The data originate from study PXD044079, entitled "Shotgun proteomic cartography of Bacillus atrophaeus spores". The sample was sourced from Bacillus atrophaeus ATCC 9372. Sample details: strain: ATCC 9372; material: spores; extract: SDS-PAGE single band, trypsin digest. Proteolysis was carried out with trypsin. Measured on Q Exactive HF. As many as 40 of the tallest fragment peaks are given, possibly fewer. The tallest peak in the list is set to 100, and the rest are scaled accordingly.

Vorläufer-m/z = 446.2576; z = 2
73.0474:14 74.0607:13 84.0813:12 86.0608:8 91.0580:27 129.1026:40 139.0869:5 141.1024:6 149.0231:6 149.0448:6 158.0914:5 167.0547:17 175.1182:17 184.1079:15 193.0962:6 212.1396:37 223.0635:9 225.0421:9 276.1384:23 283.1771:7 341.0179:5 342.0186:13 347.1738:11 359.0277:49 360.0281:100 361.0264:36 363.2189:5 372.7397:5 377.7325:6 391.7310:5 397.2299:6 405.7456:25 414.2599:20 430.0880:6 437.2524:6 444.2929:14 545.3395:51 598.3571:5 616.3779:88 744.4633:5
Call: M(+15.99)KATGIVR 0.99
Chemical formula: C37H70N12O11S; Precursor error: -0.1 ppm; Matched intensity: 41%; Bond coverage: 5 of 7; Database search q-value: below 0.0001; From protein: Transcriptional regulator for sigma-G-dependent genes (BATR1942_18890, A0ABM5M3G8); Protein positions: 1-8; Organism: Bacillus atrophaeus; Neutral mass: 890.501 Da; Order not fixed by the main ion series: G5-V7
Ions assigned: y6 (616.3779) | y5 (545.3395) | b2-CH4SO (212.1396) | b2 (276.1384) | precursor-CH4SO^2 (414.2599) | y1 (175.1182) | y4 (444.2929) | immonium T (74.0607) | immonium K-NH3 (84.0813) | b3 (347.1738) | b3-CH4SO (283.1771) | precursor-H2O^2 (437.2524) | y7^2 (372.7397) | y1-NH3 (158.0914)